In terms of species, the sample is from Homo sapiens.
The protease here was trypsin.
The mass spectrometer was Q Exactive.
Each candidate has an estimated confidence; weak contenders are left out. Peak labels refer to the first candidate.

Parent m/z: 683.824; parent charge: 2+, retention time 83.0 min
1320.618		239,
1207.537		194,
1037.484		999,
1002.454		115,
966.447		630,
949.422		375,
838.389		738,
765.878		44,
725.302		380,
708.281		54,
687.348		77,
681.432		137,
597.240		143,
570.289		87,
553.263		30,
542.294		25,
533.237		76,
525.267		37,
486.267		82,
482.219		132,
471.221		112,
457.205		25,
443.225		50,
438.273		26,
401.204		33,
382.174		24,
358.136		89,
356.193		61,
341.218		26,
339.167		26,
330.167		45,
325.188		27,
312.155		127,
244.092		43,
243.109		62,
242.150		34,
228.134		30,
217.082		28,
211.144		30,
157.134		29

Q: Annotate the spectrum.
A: y3 (482.219), y4 (597.240), y5 (725.302), y6 (838.389), y7 (966.447), y8 (1037.484), b2 (217.082), b3 (330.167), b4 (401.204), y5-17 (708.281), y7-17 (949.422), b3-18 (312.155), internal-QL (242.150), internal-QD (244.092)

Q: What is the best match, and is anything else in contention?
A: DTLAQLQDC[+57.0215]FR
Confidence: 0.99

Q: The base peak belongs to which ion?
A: m/z 1037.484 represents y8, namely the last 8 residues (AQLQDCFR), charge 1+.

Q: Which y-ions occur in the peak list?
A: y3, y4, y5, y6, y7 and y8.